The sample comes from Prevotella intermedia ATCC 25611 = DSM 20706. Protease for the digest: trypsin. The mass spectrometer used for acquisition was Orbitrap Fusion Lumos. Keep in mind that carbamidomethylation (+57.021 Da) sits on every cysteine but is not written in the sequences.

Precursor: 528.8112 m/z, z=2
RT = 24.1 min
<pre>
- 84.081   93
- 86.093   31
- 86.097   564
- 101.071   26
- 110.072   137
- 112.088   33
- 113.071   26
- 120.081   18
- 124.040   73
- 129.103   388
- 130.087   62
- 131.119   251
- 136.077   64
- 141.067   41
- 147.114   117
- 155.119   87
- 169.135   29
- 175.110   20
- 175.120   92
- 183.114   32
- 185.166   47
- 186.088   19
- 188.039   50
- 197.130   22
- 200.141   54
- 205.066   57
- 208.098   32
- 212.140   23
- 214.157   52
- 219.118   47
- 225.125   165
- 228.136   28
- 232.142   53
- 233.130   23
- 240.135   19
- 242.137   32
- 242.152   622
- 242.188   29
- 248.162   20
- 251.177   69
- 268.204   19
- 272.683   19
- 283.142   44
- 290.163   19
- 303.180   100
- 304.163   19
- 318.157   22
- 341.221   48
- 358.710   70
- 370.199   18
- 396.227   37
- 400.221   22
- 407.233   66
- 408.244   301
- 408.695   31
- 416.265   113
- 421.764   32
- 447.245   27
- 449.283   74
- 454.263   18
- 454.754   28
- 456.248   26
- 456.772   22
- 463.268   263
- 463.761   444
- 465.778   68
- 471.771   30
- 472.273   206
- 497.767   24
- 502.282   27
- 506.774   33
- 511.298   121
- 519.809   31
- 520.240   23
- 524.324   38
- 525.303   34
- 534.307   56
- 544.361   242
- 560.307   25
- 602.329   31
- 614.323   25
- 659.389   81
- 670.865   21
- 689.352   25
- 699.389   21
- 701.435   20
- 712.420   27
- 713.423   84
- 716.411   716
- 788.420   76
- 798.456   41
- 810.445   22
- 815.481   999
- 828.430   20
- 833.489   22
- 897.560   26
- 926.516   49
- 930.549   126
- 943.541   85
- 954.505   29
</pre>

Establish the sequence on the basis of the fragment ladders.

For the precursor at m/z 528.8112 in charge state 2+, the neutral mass is 1055.608 Da.

y ladder as read from the C-terminus, with water plus a proton (19.018) as the base:
y1 175.120: +156.102 = R
y2 232.142: +57.022 = G
y3 303.180: +71.038 = A
y4 416.265: +113.085 = L/I
y5 544.361: +128.096 = K
y6 659.389: +115.028 = D
y7 716.411: +57.022 = G
y8 815.481: +99.070 = V
y9 943.541: +128.060 = Q
Gap from the last y ion to MH+: 113.07 = L/I

Take a proton (1.007) as the start and read the b series from the N-terminus:
b2 242.152: +241.145 = a gap, perhaps L/I + Q
b3 341.221: +99.069 = V

Spectrum assigned to IQVGDKLAGR (calc. 1055.609 Da). The steps do not tell L from I, so the letters chosen there are not shown by the ladders.

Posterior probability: 99%
Labelled peaks: 175.120 = y(1), 232.142 = y(2), 303.180 = y(3), 416.265 = y(4), 544.361 = y(5), 272.683 = y(5)^2, 659.389 = y(6), 716.411 = y(7), 358.710 = y(7)^2, 815.481 = y(8), 408.244 = y(8)^2, 943.541 = y(9), 472.273 = y(9)^2, 242.152 = b(2), 341.221 = b(3), 699.389 = y(7)-17, 798.456 = y(8)-17, 926.516 = y(9)-17, 463.268 = y(9)-18^2, 463.761 = y(9)-17^2, 225.125 = b(2)-17, 214.157 = a(2), 519.809 = parent-18^2, 200.141 = internal QV-28, 228.136 = internal QV, 242.188 = internal KL, 400.221 = internal VGDK, 84.081 = immonium K-17, 86.097 = immonium L/I, 101.071 = immonium Q, 112.088 = immonium R-17